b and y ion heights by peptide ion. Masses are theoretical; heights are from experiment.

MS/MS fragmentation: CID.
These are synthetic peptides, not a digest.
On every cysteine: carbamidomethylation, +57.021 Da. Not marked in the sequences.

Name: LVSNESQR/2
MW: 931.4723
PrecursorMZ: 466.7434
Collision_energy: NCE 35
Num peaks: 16
175.12 47 y(1)+
213.16 273 b(2)+
260.13 9 y(4)++
300.19 39 b(3)+
303.18 55 y(2)+
360.67 102 y(6)++
390.21 137 y(3)+
410.20 50 y(7)++
414.23 60 b(4)+
519.25 58 y(4)+
543.28 93 b(5)+
630.31 24 b(6)+
633.30 100 y(5)+
720.33 999 y(6)+
758.37 22 b(7)+
819.40 37 y(7)+

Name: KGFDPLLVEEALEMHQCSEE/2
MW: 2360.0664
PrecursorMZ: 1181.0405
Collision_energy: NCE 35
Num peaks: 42
333.19 9 b(3)+
448.22 586 b(4)+
524.17 44 y(4)+
545.27 19 b(5)+
600.32 8 b(11)++
617.25 8 y(10)++
652.22 83 y(5)+
658.36 89 b(6)+
721.38 21 b(13)++
746.29 17 y(12)++
771.44 227 b(7)+
786.90 4 b(14)++
789.28 422 y(6)+
852.37 45 y(14)++
855.43 60 b(15)++
870.51 344 b(8)+
908.91 22 y(15)++
919.46 265 b(16)++
920.32 610 y(7)+
957.43 61 y(16)++
999.48 381 b(17)++
999.55 381 b(9)+
1042.99 152 b(18)++
1049.37 319 y(8)+
1088.48 37 y(18)++
1107.51 550 b(19)++
1116.99 303 y(19)++
1128.59 215 b(10)+
1162.45 538 y(9)+
1199.63 123 b(11)+
1233.49 188 y(10)+
1312.71 312 b(12)+
1362.53 239 y(11)+
1441.76 392 b(13)+
1491.57 400 y(12)+
1572.80 325 b(14)+
1590.64 385 y(13)+
1703.73 131 y(14)+
1709.86 324 b(15)+
1816.81 4 y(15)+
1837.92 56 b(16)+
1913.86 999 y(16)+

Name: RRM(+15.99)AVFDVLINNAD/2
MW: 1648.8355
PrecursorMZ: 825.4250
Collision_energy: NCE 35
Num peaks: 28
313.21 29 b(2)+
319.12 8 y(3)+
433.17 65 y(4)+
446.73 107 b(7)++
460.24 18 b(3)+
496.26 28 b(8)++
531.28 15 b(4)+
546.25 110 y(5)+
552.80 94 b(9)++
609.34 216 b(10)++
630.35 48 b(5)+
659.34 72 y(6)+
666.37 157 b(11)++
723.39 198 b(12)++
747.37 94 y(13)++
758.40 999 y(7)+
777.42 204 b(6)+
873.43 33 y(8)+
892.45 572 b(7)+
991.51 50 b(8)+
1020.50 28 y(9)+
1104.60 40 b(9)+
1119.57 12 y(10)+
1190.61 8 y(11)+
1217.68 11 b(10)+
1331.73 2 b(11)+
1337.64 3 y(12)+
1493.74 2 y(13)+

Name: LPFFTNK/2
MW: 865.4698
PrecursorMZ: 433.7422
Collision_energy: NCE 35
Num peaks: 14
147.11 104 y(1)+
211.14 112 b(2)+
255.14 6 y(4)++
261.16 43 y(2)+
328.67 101 y(5)++
358.21 116 b(3)+
362.20 184 y(3)+
377.20 999 y(6)++
505.28 166 b(4)+
509.27 80 y(4)+
606.33 25 b(5)+
656.34 266 y(5)+
720.37 76 b(6)+
753.39 167 y(6)+

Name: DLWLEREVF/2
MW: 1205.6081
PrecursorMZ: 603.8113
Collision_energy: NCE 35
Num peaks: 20
229.12 42 b(2)+
265.15 39 y(2)+
340.17 1 y(5)++
394.20 20 y(3)+
407.22 23 b(6)++
415.20 162 b(3)+
471.74 159 b(7)++
489.76 212 y(7)++
521.27 999 b(8)++
528.28 101 b(4)+
546.30 11 y(8)++
550.30 68 y(4)+
657.32 42 b(5)+
679.34 137 y(5)+
792.43 199 y(6)+
813.43 73 b(6)+
942.47 370 b(7)+
978.50 71 y(7)+
1041.54 629 b(8)+
1091.59 1 y(8)+

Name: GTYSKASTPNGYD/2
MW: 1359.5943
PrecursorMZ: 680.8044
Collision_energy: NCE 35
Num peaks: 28
297.11 44 y(2)+
322.14 6 b(3)+
348.17 3 b(7)++
354.13 11 y(3)+
409.17 42 b(4)+
447.22 2 b(9)++
468.17 11 y(4)+
504.24 3 b(10)++
520.24 61 y(10)++
532.75 27 b(11)++
537.27 125 b(5)+
565.23 539 y(5)+
601.77 155 y(11)++
608.30 99 b(6)+
614.29 529 b(12)++
652.29 33 y(12)++
666.27 217 y(6)+
695.34 393 b(7)+
753.30 55 y(7)+
796.38 999 b(8)+
824.34 85 y(8)+
893.44 19 b(9)+
952.44 33 y(9)+
1007.48 31 b(10)+
1039.47 40 y(10)+
1064.50 36 b(11)+
1202.53 20 y(11)+
1227.56 2 b(12)+

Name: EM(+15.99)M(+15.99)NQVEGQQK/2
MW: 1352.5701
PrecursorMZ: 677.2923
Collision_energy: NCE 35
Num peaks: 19
275.17 108 y(2)+
277.09 18 b(2)+
295.15 3 y(5)++
403.23 55 y(3)+
460.25 999 y(4)+
538.16 21 b(4)+
539.25 87 y(9)++
589.29 962 y(5)+
612.77 56 y(10)++
666.22 50 b(5)+
688.36 415 y(6)+
765.29 65 b(6)+
816.42 166 y(7)+
894.33 79 b(7)+
930.46 123 y(8)+
951.35 6 b(8)+
1077.50 94 y(9)+
1079.41 59 b(9)+
1207.47 69 b(10)+

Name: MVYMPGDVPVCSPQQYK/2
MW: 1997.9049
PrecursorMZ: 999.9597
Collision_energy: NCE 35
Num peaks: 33
310.18 6 y(2)+
394.18 134 b(3)+
438.23 7 y(3)+
505.24 1 y(8)++
525.22 65 b(4)+
553.77 6 y(9)++
566.29 4 y(4)+
603.30 8 y(10)++
622.27 9 b(5)+
660.82 1 y(11)++
663.35 96 y(5)+
679.29 7 b(6)+
689.33 2 y(12)++
750.38 87 y(6)+
794.32 60 b(7)+
893.39 382 b(8)+
910.41 101 y(7)+
1009.48 11 y(8)+
1089.51 57 b(10)+
1106.53 999 y(9)+
1205.60 130 y(10)+
1249.54 42 b(11)+
1320.63 26 y(11)+
1336.57 46 b(12)+
1377.65 44 y(12)+
1433.63 2 b(13)+
1474.70 658 y(13)+
1561.68 7 b(14)+
1605.74 21 y(14)+
1689.74 15 b(15)+
1768.80 6 y(15)+
1852.81 7 b(16)+
1867.87 1 y(16)+

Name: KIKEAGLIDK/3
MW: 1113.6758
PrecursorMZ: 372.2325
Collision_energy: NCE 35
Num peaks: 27
121.60 1 b(2)++
131.57 7 y(2)++
147.11 235 y(1)+
185.64 9 b(3)++
188.12 25 y(3)++
242.19 139 b(2)+
244.66 68 y(4)++
262.14 159 y(2)+
314.19 16 b(6)++
370.28 4 b(3)+
370.74 4 b(7)++
373.21 1 y(7)++
375.22 318 y(3)+
427.28 33 b(8)++
437.26 306 y(8)++
484.79 350 b(9)++
488.31 114 y(4)+
493.80 999 y(9)++
499.32 95 b(4)+
545.33 238 y(5)+
570.36 22 b(5)+
616.37 79 y(6)+
627.38 19 b(6)+
740.47 21 b(7)+
745.41 134 y(7)+
853.55 1 b(8)+
873.50 3 y(8)+

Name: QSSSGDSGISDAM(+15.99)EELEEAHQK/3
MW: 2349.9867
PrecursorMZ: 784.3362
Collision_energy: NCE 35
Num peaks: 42
242.14 1 y(4)++
275.17 28 y(2)+
303.13 4 b(3)+
371.18 10 y(6)++
390.16 8 b(4)+
412.23 100 y(3)+
427.72 34 y(7)++
447.18 28 b(5)+
483.27 53 y(4)+
492.24 14 y(8)++
556.76 16 y(9)++
562.21 30 b(6)+
612.31 69 y(5)+
630.28 54 y(10)++
649.24 19 b(7)+
665.80 113 y(11)++
723.31 145 y(12)++
741.35 107 y(6)+
766.83 999 y(13)++
819.35 34 b(9)+
823.37 218 y(14)++
851.88 612 y(15)++
854.44 79 y(7)+
895.40 781 y(16)++
906.38 29 b(10)+
952.91 210 y(17)++
981.42 444 y(18)++
983.48 37 y(8)+
1024.94 202 y(19)++
1038.92 22 b(20)++
1068.46 234 y(20)++
1092.44 3 b(12)+
1102.95 60 b(21)++
1112.52 112 y(9)+
1239.48 16 b(13)+
1259.56 17 y(10)+
1330.59 27 y(11)+
1368.52 3 b(14)+
1445.62 4 y(12)+
1497.56 4 b(15)+
1532.65 2 y(13)+
1939.77 1 b(19)+

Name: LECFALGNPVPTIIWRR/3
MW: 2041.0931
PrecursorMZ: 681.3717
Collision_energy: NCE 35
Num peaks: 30
243.13 51 b(2)+
259.15 3 y(3)++
315.70 4 y(4)++
331.22 1 y(2)+
372.24 6 y(5)++
403.16 111 b(3)+
471.29 12 y(7)++
517.30 6 y(3)+
520.82 13 y(8)++
550.23 46 b(4)+
569.35 112 y(9)++
621.27 103 b(5)+
626.37 82 y(10)++
654.88 999 y(11)++
711.42 404 y(12)++
734.35 206 b(6)+
743.47 3 y(5)+
746.94 421 y(13)++
791.38 41 b(7)+
820.48 347 y(14)++
844.52 6 y(6)+
900.49 452 y(15)++
905.42 14 b(8)+
934.50 5 b(16)++
965.01 14 y(16)++
1040.64 4 y(8)+
1101.54 2 b(10)+
1137.69 1 y(9)+
1412.72 1 b(13)+
1421.84 1 y(12)+

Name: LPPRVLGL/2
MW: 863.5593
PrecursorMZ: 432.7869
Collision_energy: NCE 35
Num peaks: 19
132.10 12 y(1)+
189.12 37 y(2)+
211.14 208 b(2)+
279.19 3 y(5)++
282.19 7 b(5)++
302.21 24 y(3)+
308.20 6 b(3)+
327.72 69 y(6)++
338.73 69 b(6)++
367.24 68 b(7)++
376.24 736 y(7)++
401.28 19 y(4)+
464.30 10 b(4)+
557.38 9 y(5)+
563.37 22 b(5)+
654.43 999 y(6)+
676.45 78 b(6)+
733.47 36 b(7)+
751.48 46 y(7)+

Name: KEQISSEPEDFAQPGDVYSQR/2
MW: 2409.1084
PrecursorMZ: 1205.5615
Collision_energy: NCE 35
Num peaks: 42
386.20 3 b(3)+
390.21 14 y(3)+
499.29 19 b(4)+
553.27 42 y(4)+
572.26 2 b(10)++
586.32 19 b(5)+
634.31 9 y(11)++
652.34 280 y(5)+
673.35 18 b(6)+
681.31 1 b(12)++
745.34 1 b(13)++
756.34 8 y(13)++
767.37 29 y(6)+
802.39 151 b(7)+
824.39 28 y(7)+
869.39 3 y(15)++
879.89 2 b(16)++
899.45 6 b(8)+
921.44 999 y(8)+
929.43 2 b(17)++
956.42 2 y(17)++
1028.49 47 b(9)+
1049.50 135 y(9)+
1054.48 1 b(19)++
1076.99 13 y(19)++
1120.54 104 y(10)+
1141.51 33 y(20)++
1143.52 336 b(10)+
1267.61 480 y(11)+
1290.58 52 b(11)+
1361.62 128 b(12)+
1382.63 100 y(12)+
1489.68 501 b(13)+
1511.68 19 y(13)+
1586.73 12 b(14)+
1608.73 613 y(14)+
1643.75 11 b(15)+
1737.77 63 y(15)+
1758.78 141 b(16)+
1824.80 75 y(16)+
1857.85 36 b(17)+
1911.84 131 y(17)+